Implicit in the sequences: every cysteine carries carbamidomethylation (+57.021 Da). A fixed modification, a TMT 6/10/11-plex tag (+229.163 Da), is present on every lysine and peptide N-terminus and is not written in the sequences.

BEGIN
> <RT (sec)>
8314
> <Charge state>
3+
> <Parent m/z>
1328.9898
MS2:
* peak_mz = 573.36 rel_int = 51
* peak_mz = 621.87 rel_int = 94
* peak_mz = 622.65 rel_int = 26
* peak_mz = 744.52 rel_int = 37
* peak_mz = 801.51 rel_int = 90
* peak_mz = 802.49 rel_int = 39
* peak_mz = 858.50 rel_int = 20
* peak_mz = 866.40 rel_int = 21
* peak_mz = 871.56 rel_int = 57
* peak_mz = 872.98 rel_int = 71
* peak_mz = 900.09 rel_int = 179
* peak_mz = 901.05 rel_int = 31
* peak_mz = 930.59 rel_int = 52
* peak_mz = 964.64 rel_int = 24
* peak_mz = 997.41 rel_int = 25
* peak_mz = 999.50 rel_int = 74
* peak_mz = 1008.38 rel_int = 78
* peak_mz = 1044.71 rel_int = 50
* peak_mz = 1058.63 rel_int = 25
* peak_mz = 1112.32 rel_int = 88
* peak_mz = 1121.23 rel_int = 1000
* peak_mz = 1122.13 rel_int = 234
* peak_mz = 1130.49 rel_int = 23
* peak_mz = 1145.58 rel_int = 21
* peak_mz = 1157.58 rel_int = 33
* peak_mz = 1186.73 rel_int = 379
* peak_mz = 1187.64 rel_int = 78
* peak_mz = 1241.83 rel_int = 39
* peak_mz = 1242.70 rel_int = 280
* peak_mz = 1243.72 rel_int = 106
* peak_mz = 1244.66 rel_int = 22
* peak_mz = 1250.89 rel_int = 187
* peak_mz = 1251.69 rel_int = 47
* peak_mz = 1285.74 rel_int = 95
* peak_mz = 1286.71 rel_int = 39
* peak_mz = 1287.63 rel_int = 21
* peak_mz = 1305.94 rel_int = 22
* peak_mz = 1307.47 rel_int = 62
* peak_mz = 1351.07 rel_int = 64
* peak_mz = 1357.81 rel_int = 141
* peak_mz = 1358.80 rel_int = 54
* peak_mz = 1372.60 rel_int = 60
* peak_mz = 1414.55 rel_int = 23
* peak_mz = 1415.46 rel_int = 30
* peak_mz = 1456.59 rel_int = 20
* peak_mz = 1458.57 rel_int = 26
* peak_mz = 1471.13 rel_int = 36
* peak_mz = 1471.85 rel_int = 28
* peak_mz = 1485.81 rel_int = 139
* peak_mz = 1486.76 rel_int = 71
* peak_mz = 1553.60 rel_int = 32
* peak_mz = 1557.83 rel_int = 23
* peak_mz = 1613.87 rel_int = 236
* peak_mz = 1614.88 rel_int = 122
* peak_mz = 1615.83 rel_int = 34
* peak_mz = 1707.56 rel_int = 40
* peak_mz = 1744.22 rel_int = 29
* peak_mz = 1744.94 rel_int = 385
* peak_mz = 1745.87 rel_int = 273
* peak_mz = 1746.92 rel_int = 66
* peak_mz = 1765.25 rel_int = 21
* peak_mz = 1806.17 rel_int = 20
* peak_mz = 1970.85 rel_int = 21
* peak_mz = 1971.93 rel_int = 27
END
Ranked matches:
1. EVDPSTGELQSLQMPESEGPSSLDPSQEGPTGLK 99%
Modifications: only the fixed ones | Chemical formula: C163[13C]8H276N40[15N]2O64S | Calculated monoisotopic mass: 3983.9563 Da | Precursor error: -2.2 ppm | From protein: Sequestosome-1 (SQSTM1, Q13501) | Taxon: Homo sapiens | Neutral mass: 3983.948 Da | Residues the ladder does not order: E1-D3, P4-T6, G7-L9, P15-S17, P20-S21, S22-L23, P30-K34
What each peak is: [(573.36, "b3"), (621.87, "y10++"), (744.52, "y5"), (801.51, "y6"), (802.49, "y6 iso1"), (858.50, "b6"), (871.56, "y15++"), (900.09, "y16++"), (930.59, "y7"), (964.64, "y17++"), (1058.63, "y8"), (1112.32, "y20-H2O++"), (1121.23, "y20++"), (1145.58, "y9"), (1157.58, "b9"), (1186.73, "y21++"), (1242.70, "y10"), (1243.72, "y10 iso1"), (1250.89, "y22++"), (1285.74, "b10"), (1286.71, "b10 iso1"), (1307.47, "y23++"), (1357.81, "y11"), (1358.80, "y11 iso1"), (1485.81, "b12"), (1486.76, "b12 iso1"), (1557.83, "y13"), (1613.87, "b13"), (1744.94, "b14"), (1745.87, "b14 iso1")]

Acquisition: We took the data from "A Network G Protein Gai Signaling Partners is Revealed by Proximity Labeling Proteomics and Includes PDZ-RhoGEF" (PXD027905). The sample analysed here came from Homo sapiens. Enzyme: trypsin. Mass spectrometer Orbitrap Fusion, fragmentation CID. Expect fragment mass errors of up to 0.5 m/z.